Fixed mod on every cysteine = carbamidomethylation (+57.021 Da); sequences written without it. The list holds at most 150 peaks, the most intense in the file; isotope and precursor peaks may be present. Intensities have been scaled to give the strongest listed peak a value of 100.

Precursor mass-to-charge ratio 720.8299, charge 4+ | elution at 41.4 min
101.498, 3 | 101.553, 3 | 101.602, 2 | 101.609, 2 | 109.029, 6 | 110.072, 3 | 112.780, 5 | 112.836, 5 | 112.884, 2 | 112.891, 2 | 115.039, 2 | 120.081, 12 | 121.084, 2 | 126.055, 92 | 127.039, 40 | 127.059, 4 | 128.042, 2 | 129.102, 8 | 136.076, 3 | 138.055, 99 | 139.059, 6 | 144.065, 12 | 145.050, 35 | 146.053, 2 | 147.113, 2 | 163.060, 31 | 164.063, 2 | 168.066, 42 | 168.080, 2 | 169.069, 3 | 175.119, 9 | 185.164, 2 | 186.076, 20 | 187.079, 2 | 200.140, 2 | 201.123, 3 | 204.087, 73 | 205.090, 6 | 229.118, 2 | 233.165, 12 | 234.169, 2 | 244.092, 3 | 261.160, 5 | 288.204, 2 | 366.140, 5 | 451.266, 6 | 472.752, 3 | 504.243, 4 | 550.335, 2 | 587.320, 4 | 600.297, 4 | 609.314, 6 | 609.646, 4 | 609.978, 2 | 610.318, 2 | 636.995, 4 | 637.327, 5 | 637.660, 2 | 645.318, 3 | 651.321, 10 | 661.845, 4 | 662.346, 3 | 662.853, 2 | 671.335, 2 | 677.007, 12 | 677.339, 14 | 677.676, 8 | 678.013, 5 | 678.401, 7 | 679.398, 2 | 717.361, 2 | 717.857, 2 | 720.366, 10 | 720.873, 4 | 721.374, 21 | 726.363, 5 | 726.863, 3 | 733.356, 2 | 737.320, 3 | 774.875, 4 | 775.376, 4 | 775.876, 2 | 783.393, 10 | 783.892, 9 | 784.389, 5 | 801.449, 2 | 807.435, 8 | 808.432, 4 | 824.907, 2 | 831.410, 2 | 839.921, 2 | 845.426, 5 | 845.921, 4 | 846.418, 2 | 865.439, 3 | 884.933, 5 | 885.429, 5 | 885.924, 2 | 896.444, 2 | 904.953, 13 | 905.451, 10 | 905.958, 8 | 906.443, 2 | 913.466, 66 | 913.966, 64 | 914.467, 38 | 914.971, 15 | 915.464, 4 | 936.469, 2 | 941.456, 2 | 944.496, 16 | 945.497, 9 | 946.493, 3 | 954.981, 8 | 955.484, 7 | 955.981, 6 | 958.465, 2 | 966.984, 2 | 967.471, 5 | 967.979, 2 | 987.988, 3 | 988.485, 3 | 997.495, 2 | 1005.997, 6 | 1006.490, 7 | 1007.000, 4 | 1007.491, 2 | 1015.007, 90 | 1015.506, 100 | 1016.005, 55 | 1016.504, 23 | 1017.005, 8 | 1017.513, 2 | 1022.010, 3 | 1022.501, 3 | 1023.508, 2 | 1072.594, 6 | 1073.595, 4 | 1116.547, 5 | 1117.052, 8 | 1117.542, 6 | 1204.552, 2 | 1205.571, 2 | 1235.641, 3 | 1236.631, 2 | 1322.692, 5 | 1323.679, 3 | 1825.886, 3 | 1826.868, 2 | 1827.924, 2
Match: FLN(+1054.37)ESYKHEQVYIR (90%)
Monoisotopic mass: 2879.2859 Da
Precursor mass error: +1.6 ppm
From protein: Prostatic acid phosphatase (ACP3, P15309)
Location: 92-105
Organism: Homo sapiens
Neutral mass: 2879.290 Da
Stretches of unproven order: none
Assignments: {"175.119": "y(1)+", "288.204": "y(2)+", "451.266": "y(3)+", "550.335": "y(4)+", "678.401": "y(5)+", "807.435": "y(6)+", "944.496": "y(7)+", "472.752": "y(7)++", "1072.594": "y(8)+", "1235.641": "y(9)+", "1322.692": "y(10)+", "661.845": "y(10)++", "726.363": "y(11)++", "783.393": "y(12)++", "839.921": "y(13)++", "261.160": "b(2)+", "504.243": "b(4)+", "609.314": "y(9)-H2O++", "717.361": "y(11)-H2O++", "774.875": "y(12)-NH3++", "831.410": "y(13)-NH3++", "737.320": "b(6)-NH3+", "233.165": "a(2)+", "138.055": "HexNAc fragment", "144.065": "HexNAc fragment", "168.066": "HexNAc-2H2O", "186.076": "HexNAc-H2O", "204.087": "HexNAc", "366.140": "HexHexNAc", "677.007": "Y1+++", "913.466": "Y0++", "1015.007": "Y1++", "1116.547": "Y2++", "244.092": "internal-NE", "110.072": "imm. H", "120.081": "imm. F", "136.076": "imm. Y", "121.084": "imm. F isotope", "139.059": "HexNAc fragment isotope", "169.069": "HexNAc-2H2O isotope", "187.079": "HexNAc-H2O isotope", "205.090": "HexNAc isotope", "234.169": "a(2)+ isotope", "662.346": "y(10)++ isotope", "662.853": "y(10)++ 2nd isotope", "677.339": "Y1+++ isotope", "677.676": "Y1+++ 2nd isotope", "678.013": "Y1+++ 3rd isotope", "679.398": "y(5)+ isotope", "717.857": "y(11)-H2O++ isotope", "726.863": "y(11)++ isotope", "775.376": "y(12)-NH3++ isotope", "775.876": "y(12)-NH3++ 2nd isotope", "783.892": "y(12)++ isotope", "784.389": "y(12)++ 2nd isotope", "808.432": "y(6)+ isotope", "913.966": "Y0++ isotope", "914.467": "Y0++ 2nd isotope", "914.971": "Y0++ 3rd isotope", "945.497": "y(7)+ isotope", "946.493": "y(7)+ 2nd isotope", "1015.506": "Y1++ isotope", "1016.005": "Y1++ 2nd isotope", "1016.504": "Y1++ 3rd isotope", "1073.595": "y(8)+ isotope", "1117.052": "Y2++ isotope"}

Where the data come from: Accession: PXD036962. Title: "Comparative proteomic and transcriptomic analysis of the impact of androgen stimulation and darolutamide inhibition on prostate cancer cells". Derived from Homo sapiens. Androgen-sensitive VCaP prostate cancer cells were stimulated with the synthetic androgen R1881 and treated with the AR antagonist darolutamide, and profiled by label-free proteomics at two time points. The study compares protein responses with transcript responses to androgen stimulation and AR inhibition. Recorded for this sample: strain: VCaP; material: prostate cancer cell line. The sample was digested using trypsin. Acquisition details: instrument Q Exactive Plus, fragmentation HCD.